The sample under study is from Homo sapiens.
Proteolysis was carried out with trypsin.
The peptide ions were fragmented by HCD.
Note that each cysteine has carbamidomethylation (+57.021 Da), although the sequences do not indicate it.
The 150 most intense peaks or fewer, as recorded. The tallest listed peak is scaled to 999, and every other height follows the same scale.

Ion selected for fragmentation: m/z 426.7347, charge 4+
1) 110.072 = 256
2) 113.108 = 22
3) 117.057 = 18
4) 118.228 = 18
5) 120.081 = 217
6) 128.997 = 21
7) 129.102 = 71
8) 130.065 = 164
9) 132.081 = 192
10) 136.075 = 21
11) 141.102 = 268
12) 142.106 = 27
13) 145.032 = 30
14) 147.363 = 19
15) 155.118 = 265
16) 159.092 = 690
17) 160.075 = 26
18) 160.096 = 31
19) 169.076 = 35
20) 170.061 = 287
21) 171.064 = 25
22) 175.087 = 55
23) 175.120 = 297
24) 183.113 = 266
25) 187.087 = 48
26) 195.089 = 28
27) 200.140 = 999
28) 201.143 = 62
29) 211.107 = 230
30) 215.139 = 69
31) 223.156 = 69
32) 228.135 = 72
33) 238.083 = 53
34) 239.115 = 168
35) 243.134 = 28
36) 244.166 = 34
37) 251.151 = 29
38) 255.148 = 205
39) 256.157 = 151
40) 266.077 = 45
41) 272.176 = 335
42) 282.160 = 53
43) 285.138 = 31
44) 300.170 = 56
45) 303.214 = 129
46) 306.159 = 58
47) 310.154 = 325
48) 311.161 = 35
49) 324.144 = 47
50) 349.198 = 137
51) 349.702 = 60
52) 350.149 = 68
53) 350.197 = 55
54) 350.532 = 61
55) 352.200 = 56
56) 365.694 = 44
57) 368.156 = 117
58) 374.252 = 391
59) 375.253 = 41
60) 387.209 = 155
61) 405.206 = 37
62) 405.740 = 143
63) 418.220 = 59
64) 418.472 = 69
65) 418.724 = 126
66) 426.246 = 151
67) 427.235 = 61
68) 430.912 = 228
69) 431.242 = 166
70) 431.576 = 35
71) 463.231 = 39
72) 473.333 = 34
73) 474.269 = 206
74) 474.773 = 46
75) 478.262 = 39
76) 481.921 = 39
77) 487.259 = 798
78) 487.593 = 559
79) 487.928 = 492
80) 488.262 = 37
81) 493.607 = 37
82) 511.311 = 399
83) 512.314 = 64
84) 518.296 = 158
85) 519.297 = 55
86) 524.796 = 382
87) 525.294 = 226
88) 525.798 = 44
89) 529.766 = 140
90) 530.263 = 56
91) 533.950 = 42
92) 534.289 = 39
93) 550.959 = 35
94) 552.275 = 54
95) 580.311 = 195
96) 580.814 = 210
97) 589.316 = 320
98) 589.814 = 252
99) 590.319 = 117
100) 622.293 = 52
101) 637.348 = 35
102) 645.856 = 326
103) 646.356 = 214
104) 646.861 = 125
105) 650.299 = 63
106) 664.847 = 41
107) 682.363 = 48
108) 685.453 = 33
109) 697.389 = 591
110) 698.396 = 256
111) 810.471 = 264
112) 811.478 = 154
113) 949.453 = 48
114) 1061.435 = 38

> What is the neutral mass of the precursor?
1702.910 Da, obtained as 4 × (m/z − 1.00728).

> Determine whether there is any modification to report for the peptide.
None to report.

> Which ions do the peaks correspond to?
Imm-H at 110.072, Imm-W at 159.092, Imm-W iso1 at 160.096, y1 at 175.120, a2 at 200.140, a2 iso1 at 201.143, b2-NH3 at 211.107, int(LE-CO) at 215.139, int(HI-CO) at 223.156, b2 at 228.135, int(TH) at 239.115, int(LE) at 243.134, int(HI) at 251.151, y4++ at 256.157, int(IW-CO) at 272.176, int(IW) at 300.170, y2 at 303.214, int(WH) at 324.144, y5++ at 349.198, y5++ iso1 at 349.702, int(ETH-H2O) at 350.149, y8+++ at 350.197, y8+++ iso1 at 350.532, int(THI) at 352.200, int(ETH) at 368.156, y3 at 374.252, y3 iso1 at 375.253, y6++ at 405.740, y10+++ at 430.912, y10+++ iso1 at 431.242, y10+++ iso2 at 431.576, y7++ at 474.269, y7++ iso1 at 474.773, y4 at 511.311, y4 iso1 at 512.314, y8++ at 524.796, y8++ iso1 at 525.294, y8++ iso2 at 525.798, int(WLET) at 530.263, y9-H2O++ at 580.311, y9-H2O++ iso1 at 580.814, y9++ at 589.316, y9++ iso1 at 589.814, y9++ iso2 at 590.319, y10-NH3++ at 637.348, y10++ at 645.856, y10++ iso1 at 646.356, y10++ iso2 at 646.861, y5 at 697.389, y5 iso1 at 698.396, y6 at 810.471, y6 iso1 at 811.478

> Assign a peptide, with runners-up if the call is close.
1. NIWLETHIWHAKR, 0.99

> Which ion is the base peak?
The ion observed at m/z 200.140 is a2. It represents the first 2 residues (NI), charge 1+, minus CO.

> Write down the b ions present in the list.
b2.

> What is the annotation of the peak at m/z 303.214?
m/z 303.214, ion y2, the last 2 residues (KR), charge 1+.